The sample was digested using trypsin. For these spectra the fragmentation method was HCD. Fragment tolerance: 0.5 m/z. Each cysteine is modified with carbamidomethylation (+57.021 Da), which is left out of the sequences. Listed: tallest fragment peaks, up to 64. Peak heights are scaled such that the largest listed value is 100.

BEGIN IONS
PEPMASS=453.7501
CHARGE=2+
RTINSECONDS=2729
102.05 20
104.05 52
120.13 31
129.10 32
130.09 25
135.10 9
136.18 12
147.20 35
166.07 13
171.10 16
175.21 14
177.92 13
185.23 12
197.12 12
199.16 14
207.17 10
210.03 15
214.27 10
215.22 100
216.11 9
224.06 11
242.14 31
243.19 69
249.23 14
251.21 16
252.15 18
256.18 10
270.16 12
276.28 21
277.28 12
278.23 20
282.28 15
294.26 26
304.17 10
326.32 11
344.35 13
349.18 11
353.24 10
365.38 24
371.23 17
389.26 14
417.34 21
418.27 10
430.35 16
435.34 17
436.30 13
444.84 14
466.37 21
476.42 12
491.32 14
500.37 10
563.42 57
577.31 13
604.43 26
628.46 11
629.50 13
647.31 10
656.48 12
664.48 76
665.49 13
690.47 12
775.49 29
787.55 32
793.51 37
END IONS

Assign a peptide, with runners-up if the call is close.
1. LETPTAFK [secure]

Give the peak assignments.
imm. F at 120.13 | y1-H2O at 129.10 | y1 at 147.20 | a2 at 215.22 | b2 at 243.19 | y2-H2O at 276.28 | y5++ at 282.28 | y2 at 294.26 | b3-H2O at 326.32 | b3 at 344.35 | y3 at 365.38 | prec-H2O++ at 444.84 | y4 at 466.37 | y5 at 563.42 | y6 at 664.48 | y6 isotope at 665.49 | y7-H2O at 775.49 | y7 at 793.51

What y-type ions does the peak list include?
y1, y2, y3, y4, y5, y6 and y7.

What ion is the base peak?
mz=215.22; ion=a2; description=the first 2 residues (LE), charge 1+, minus CO